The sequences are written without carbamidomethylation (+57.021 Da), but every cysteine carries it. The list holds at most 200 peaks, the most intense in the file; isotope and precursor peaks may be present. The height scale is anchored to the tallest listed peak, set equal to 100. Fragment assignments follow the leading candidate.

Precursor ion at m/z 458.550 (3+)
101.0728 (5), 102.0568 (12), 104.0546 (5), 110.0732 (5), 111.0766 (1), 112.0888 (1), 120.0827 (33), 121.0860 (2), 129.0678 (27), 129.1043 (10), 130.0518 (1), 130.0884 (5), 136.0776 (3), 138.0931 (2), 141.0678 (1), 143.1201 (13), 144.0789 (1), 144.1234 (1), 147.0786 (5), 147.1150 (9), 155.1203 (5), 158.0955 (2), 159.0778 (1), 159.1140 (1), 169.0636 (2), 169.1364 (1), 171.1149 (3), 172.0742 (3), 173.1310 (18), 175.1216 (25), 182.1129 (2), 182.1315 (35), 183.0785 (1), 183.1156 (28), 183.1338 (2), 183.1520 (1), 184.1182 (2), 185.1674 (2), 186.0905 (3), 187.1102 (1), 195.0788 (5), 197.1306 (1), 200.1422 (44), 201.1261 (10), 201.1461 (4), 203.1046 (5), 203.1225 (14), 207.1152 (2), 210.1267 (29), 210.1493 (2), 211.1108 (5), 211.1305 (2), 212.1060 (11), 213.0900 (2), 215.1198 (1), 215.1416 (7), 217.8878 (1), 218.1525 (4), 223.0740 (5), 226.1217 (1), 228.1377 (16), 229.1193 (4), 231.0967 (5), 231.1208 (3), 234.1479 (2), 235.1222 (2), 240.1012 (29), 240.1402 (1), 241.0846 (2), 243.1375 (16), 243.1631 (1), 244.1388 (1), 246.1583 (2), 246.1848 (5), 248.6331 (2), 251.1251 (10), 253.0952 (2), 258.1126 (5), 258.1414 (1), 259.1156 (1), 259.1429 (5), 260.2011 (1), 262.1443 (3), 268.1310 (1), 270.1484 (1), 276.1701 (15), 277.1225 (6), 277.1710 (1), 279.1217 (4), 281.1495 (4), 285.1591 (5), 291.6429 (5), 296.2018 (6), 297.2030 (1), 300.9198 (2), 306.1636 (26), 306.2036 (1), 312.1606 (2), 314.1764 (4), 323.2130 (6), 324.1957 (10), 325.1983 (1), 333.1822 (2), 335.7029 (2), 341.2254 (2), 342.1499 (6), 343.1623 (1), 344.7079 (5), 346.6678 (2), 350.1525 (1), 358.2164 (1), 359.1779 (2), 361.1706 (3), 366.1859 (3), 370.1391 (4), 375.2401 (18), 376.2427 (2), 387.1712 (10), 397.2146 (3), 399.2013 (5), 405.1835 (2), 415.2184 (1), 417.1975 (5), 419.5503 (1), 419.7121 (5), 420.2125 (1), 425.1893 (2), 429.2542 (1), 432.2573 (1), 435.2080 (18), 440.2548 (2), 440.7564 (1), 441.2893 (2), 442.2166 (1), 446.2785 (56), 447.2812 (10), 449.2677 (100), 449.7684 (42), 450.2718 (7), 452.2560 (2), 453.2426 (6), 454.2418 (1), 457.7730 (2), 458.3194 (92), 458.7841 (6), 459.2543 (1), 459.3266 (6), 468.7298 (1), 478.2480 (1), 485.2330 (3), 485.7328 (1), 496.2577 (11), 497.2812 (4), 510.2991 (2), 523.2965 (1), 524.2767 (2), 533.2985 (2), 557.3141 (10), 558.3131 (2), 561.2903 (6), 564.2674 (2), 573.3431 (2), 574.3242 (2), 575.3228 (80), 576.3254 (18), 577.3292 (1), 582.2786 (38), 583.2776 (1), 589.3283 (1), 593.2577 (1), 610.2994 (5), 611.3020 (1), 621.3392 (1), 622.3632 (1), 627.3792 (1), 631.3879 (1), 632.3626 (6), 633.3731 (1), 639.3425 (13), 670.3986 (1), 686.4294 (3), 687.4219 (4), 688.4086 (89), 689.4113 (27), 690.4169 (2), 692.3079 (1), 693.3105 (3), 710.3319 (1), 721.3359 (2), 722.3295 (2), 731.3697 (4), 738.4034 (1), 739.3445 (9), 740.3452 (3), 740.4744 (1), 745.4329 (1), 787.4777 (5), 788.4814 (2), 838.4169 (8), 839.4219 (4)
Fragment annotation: y1 (147.1150), y2 (262.1443), y3 (399.2013), y4 (496.2577), y4^2 (248.6331), y5 (610.2994), y6 (739.3445), y7 (838.4169), y7^2 (419.7121), y8^2 (485.2330), b2 (258.1126), b3 (405.1835), y1-H2O (129.1043), y1-NH3 (130.0884), y4-H2O (478.2480), y6-H2O (721.3359), y6-NH3 (722.3295), y6-H2O^2 (361.1706), b2-H2O (240.1012), b2-NH3 (241.0846), b3-H2O (387.1712), a1 (102.0568), immonium Q (101.0728), immonium M (104.0546), immonium H (110.0732), immonium F (120.0827), immonium H isotope (111.0766), immonium F isotope (121.0860), b2 isotope (259.1156), y7^2 isotope (420.2125), y8^2 isotope (485.7328), y5 isotope (611.3020), y6 isotope (740.3452), y7 isotope (839.4219)
What it could be:
- EQFMVENPHDK: 90%
Mods: none
Elemental formula: C59H88N16O20S
Calculated monoisotopic mass: 1372.6082 Da
Intensity explained: 14%
Backbone bonds with an ion: 9 of 10
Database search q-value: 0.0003
Protein match: Ethanolamine ammonia-lyase small subunit (eutC, A0A1D2LYJ2)
Apparently also in the isolation window: QVIEAVTR/2 at m/z 458.27, with y1 (175.1216), b2 (228.1377), y2 (276.1701), b3 (341.2254), y3 (375.2401), y4 (446.2785), y5 (575.3228), y6 (688.4086), y7 (787.4777)

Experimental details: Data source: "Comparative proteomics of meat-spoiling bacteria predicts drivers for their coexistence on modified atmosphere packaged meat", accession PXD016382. Sample conditions: material: bacterial cells; medium: meat simulation medium; time: exponential growth phase. The digestion used trypsin. The peptide ions were fragmented by HCD; the mass spectrometer was Q Exactive HF-X.